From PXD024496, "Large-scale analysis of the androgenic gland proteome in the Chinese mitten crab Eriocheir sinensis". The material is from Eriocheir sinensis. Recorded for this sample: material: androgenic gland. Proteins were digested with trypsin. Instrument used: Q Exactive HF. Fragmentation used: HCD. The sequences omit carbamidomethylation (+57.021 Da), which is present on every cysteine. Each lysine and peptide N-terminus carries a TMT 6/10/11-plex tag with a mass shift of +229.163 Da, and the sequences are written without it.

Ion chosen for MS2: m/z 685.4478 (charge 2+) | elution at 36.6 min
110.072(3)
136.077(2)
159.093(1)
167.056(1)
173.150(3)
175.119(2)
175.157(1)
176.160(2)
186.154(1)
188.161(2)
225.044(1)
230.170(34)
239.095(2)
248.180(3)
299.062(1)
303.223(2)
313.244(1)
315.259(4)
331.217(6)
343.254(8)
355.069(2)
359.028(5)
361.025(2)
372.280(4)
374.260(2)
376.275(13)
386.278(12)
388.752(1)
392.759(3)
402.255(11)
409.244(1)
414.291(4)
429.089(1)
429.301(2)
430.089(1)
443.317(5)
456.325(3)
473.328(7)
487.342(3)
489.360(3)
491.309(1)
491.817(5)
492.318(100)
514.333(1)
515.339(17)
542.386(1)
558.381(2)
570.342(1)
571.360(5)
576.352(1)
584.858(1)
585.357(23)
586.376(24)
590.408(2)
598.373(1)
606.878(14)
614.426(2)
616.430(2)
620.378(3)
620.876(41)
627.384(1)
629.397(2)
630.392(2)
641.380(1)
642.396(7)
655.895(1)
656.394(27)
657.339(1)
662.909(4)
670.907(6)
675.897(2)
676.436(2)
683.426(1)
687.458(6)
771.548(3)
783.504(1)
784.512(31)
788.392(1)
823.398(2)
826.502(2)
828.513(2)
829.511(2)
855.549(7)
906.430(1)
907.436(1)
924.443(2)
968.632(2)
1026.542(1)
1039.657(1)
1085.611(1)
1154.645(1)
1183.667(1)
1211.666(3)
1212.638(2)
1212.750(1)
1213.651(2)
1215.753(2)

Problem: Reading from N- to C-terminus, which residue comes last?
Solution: It is lysine (K).

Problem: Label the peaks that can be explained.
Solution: 376.275 [y1] | 489.360 [y2] | 590.408 [y3] | 687.458 [y4] | 784.512 [y5] | 392.759 [y5(2+)] | 855.549 [y6] | 968.632 [y7] | 331.217 [b1] | 402.255 [b2] | 515.339 [b3] | 586.376 [b4] | 683.426 [b5] | 303.223 [a1] | 374.260 [a2] | 487.342 [a3] | 558.381 [a4] | 676.436 [parent-H2O(2+)] | 409.244 [internal PPTI] | 230.170 [whole tag]

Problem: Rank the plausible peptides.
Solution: TALAPPTIK
ID confidence: very likely, 90%

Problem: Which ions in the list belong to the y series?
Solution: y1, y2, y3, y4, y5, y6 and y7.

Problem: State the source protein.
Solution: Skeletal muscle actin 1 (ActSK1, A0A0B5J9E4), residues 319 to 327.